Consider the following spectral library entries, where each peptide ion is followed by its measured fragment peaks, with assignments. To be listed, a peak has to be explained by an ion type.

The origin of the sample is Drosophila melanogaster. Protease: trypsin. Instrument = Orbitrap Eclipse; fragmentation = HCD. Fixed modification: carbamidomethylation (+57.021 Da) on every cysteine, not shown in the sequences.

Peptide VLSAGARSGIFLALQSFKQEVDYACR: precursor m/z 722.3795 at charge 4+
mz=173.128 int=63 [int. LS-CO]; mz=175.119 int=70 [y(1)]; mz=185.165 int=618 [a(2)]; mz=201.123 int=72 [int. LS]; mz=213.160 int=289 [b(2)]; mz=242.150 int=79 [int. LQ]; mz=300.192 int=50 [b(3)]; mz=406.187 int=81 [y(3)]; mz=485.272 int=57 [int. KQEV]; mz=569.250 int=336 [y(4)];
mz=584.775 int=51 [y(9)++]; mz=684.276 int=301 [y(5)]; mz=701.823 int=92 [y(11)++]; mz=756.848 int=61 [y(12)-H2O++]; mz=757.344 int=139 [y(12)-NH3++]; mz=765.853 int=106 [y(12)++]; mz=783.345 int=162 [y(6)]; mz=799.441 int=56 [b(9)]; mz=822.396 int=134 [y(13)++]; mz=839.429 int=94 [y(22)+++];
mz=857.915 int=136 [y(14)++]; mz=863.107 int=90 [y(23)+++]; mz=863.442 int=156 [y(23)+++ isotope]; mz=892.117 int=999 [y(24)+++]; mz=912.386 int=229 [y(7)]; mz=912.521 int=111 [b(10)]; mz=914.457 int=68 [y(15)++]; mz=929.811 int=138 [y(25)+++]; mz=930.146 int=272 [y(25)+++ isotope]; mz=1023.422 int=71 [y(8)-NH3];
mz=1040.444 int=324 [y(8)]; mz=1052.581 int=63 [b(20)++]; mz=1059.593 int=139 [b(11)]; mz=1168.541 int=160 [y(9)]; mz=1315.607 int=70 [y(10)]; mz=1316.614 int=73 [y(10) isotope]; mz=1402.639 int=131 [y(11)]
Confidence: 99%

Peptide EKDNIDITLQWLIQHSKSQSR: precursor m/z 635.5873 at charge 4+
mz=159.092 int=663 [Imm-W]; mz=175.119 int=419 [y(1)]; mz=240.134 int=278 [b(2)-H2O]; mz=477.241 int=262 [y(4)]; mz=535.789 int=286 [y(9)++]; mz=592.330 int=446 [y(10)++]; mz=685.370 int=999 [y(11)++]; mz=692.367 int=293 [y(6)]; mz=715.324 int=365 [b(6)]; mz=740.395 int=327 [y(12)-H2O++];
mz=740.887 int=671 [y(12)-NH3++]; mz=749.399 int=444 [y(12)++]; mz=805.941 int=327 [y(13)++]; mz=829.427 int=542 [y(7)]; mz=911.450 int=351 [b(8)-H2O]; mz=929.453 int=320 [b(8)]; mz=957.490 int=353 [y(8)]; mz=1070.562 int=304 [y(9)]
Confidence: 99%

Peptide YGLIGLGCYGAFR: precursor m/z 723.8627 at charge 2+
mz=136.075 int=211 [Imm-Y]; mz=175.119 int=85 [y(1)]; mz=199.180 int=116 [int. LI-CO]; mz=221.091 int=187 [b(2)]; mz=227.174 int=65 [int. LI]; mz=228.135 int=56 [int. GLG]; mz=334.176 int=341 [b(3)]; mz=341.218 int=66 [int. GLIG]; mz=613.306 int=76 [y(5)]; mz=773.335 int=66 [y(6)];
mz=830.359 int=564 [y(7)]; mz=943.441 int=152 [y(8)]; mz=1000.463 int=999 [y(9)]; mz=1113.546 int=230 [y(10)]
Confidence: 99%

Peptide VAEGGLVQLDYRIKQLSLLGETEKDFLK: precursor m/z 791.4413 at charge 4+
mz=171.113 int=999 [b(2)]; mz=173.092 int=234 [int. AE-CO]; mz=201.087 int=272 [int. AE]; mz=228.134 int=292 [int. VQ]; mz=244.093 int=143 [int. EGG]; mz=258.108 int=154 [int. AEG]; mz=260.197 int=183 [y(2)]; mz=300.156 int=133 [b(3)]; mz=315.129 int=149 [int. AEGG]; mz=327.203 int=140 [int. GGLV];
mz=329.182 int=210 [a(4)]; mz=339.165 int=209 [b(4)-H2O]; mz=357.177 int=258 [b(4)]; mz=407.265 int=277 [y(3)]; mz=456.245 int=149 [int. VQLD]; mz=499.288 int=139 [a(6)]; mz=527.281 int=168 [b(6)]; mz=590.318 int=122 [y(10)++]; mz=846.469 int=328 [y(21)+++]; mz=879.490 int=425 [y(22)+++];
mz=936.192 int=271 [y(24)+++]; mz=955.199 int=925 [y(25)+++]; mz=998.213 int=650 [y(26)+++]; mz=1009.519 int=174 [y(8)]; mz=1021.892 int=363 [y(27)+++]; mz=1022.229 int=800 [y(27)+++ isotope]; mz=1066.539 int=984 [y(9)]; mz=1091.115 int=215 [y(18)++]; mz=1179.624 int=527 [y(10)]; mz=1205.170 int=348 [y(20)++];
mz=1260.693 int=167 [y(21)-NH3++]; mz=1269.204 int=382 [y(21)++]; mz=1292.706 int=168 [y(11)]; mz=1293.703 int=219 [y(11) isotope]; mz=1318.738 int=159 [y(22)++]; mz=1319.232 int=287 [y(22)++ isotope]; mz=1379.738 int=303 [y(12)]
Confidence: 99%

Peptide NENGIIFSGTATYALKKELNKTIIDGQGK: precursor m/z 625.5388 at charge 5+
mz=216.098 int=322 [a(2)]; mz=244.093 int=404 [b(2)]; mz=285.156 int=313 [int. NGI]; mz=389.215 int=521 [y(4)]; mz=415.158 int=610 [b(4)]; mz=500.246 int=504 [a(5)]; mz=504.242 int=388 [y(5)]; mz=511.215 int=325 [b(5)-NH3]; mz=528.242 int=924 [b(5)]; mz=617.326 int=609 [y(6)];
mz=641.326 int=533 [b(6)]; mz=674.052 int=340 [y(18)+++]; mz=730.411 int=495 [y(7)]; mz=750.419 int=950 [y(21)+++]; mz=779.430 int=999 [y(22)+++]; mz=828.457 int=492 [y(23)+++]; mz=831.456 int=825 [y(8)]; mz=878.518 int=636 [y(16)++]; mz=960.054 int=490 [y(17)++]; mz=960.552 int=675 [y(17)++ isotope];
mz=1010.575 int=467 [y(18)++]; mz=1046.094 int=302 [y(19)++]
Confidence: 99%